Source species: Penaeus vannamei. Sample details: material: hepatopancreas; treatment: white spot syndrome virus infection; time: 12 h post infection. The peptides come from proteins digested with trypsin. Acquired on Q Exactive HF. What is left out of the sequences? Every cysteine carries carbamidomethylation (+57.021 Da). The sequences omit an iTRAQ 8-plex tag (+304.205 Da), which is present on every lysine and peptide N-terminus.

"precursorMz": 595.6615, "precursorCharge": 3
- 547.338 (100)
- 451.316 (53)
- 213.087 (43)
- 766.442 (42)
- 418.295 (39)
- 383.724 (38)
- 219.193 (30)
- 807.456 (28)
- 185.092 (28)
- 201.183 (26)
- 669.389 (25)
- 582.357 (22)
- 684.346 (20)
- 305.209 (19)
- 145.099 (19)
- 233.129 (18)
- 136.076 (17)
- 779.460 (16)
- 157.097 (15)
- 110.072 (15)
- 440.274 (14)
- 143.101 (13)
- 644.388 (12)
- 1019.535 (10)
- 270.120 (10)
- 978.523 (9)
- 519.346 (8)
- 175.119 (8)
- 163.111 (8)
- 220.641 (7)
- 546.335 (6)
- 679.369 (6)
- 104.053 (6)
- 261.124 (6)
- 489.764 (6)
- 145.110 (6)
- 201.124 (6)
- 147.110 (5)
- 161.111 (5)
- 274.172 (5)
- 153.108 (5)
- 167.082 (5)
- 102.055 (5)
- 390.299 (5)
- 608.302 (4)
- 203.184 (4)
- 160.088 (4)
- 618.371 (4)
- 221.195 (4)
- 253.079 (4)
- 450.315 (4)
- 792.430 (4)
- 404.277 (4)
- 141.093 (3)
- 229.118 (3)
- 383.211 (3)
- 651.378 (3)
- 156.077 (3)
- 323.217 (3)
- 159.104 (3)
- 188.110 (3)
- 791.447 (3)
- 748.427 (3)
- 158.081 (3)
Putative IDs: {"LEPYPDPSMK": "99%"}
Formula: C67[13C]14H129N17[15N]2O23S | Calculated monoisotopic mass: 1783.9640 Da | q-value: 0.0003 | Measured neutral mass: 1783.963 Da
Fragment ions: E immonium at 102.06 | M immonium at 104.05 | Y immonium at 136.08 | int PS-28 at 157.10 | int PS-18 at 167.08 | int PS at 185.09 | int PD at 213.09 | int PY-28 at 233.13 | int PY at 261.12 | y4^2 at 383.72 | a1 at 390.30 | b1 at 418.30 | y1 at 451.32 | y6^2 at 489.76 | a2 at 519.35 | b2 at 547.34 | y2 at 582.36 | b3 at 644.39 | y3-18 at 651.38 | y3 at 669.39 | y9^2 at 684.35 | y4-18 at 748.43 | y4 at 766.44 | a4 at 779.46 | b4 at 807.46 | y6 at 978.52 | b6 at 1019.54